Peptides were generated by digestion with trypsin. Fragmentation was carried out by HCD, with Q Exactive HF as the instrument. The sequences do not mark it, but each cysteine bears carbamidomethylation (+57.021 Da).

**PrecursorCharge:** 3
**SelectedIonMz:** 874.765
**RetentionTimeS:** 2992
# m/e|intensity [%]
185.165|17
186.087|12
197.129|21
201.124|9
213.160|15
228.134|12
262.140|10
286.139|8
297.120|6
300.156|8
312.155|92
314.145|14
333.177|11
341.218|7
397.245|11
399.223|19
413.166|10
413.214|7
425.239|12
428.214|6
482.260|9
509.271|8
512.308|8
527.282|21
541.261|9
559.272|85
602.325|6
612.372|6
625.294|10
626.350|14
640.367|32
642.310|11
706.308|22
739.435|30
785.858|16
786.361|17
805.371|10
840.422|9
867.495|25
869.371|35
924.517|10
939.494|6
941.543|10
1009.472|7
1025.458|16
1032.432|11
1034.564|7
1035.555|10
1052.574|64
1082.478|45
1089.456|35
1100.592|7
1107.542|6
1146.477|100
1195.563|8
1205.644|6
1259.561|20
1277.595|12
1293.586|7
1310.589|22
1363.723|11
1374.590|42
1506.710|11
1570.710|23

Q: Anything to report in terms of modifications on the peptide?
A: Yep: oxidation on M20.

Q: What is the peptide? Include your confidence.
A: IVGELGAVQGQPVDIGGYYM(+15.99)PEADK
Confidence in the match: very high, 99%
Also possible: none found

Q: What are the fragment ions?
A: 1146.477 y10, 312.155 int(PVD), 559.272 y5, 1052.574 b11, 1082.478 y10-CH4SO, 1374.590 y12, 869.371 y7, 1089.456 y9, 640.367 b7, 739.435 b8, 867.495 b9, 1570.710 y14, 706.308 y6, 1310.589 y12-CH4SO, 197.129 int(PV), 1259.561 y11, 399.223 b4, 185.165 a2, 786.361 y14++ 13C, 1025.458 y9-CH4SO, 785.858 y14++, 213.160 b2, 314.145 int(QGQ), 228.134 int(VQ), 425.239 int(PVDI), 186.087 int(QG), 1032.432 y8, 1506.710 y14-CH4SO, 333.177 y3, 1363.723 b14, 642.310 y6-CH4SO, 805.371 y7-CH4SO, 924.517 b10, 1035.555 b11-NH3, 262.140 y2, 413.166 int(PEAD), 482.260 int(PVDIG), 541.261 y5-H2O, 286.139 int(VGE), 512.308 b5, 1195.563 y11-CH4SO, 300.156 int(GEL), 341.218 int(LGAV), 1034.564 b11-H2O, 413.214 int(VQGQ), 612.372 a7

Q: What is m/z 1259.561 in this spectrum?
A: That peak, m/z 1259.561, is y11: the last 11 residues (IGGYYMPEADK), charge 1+.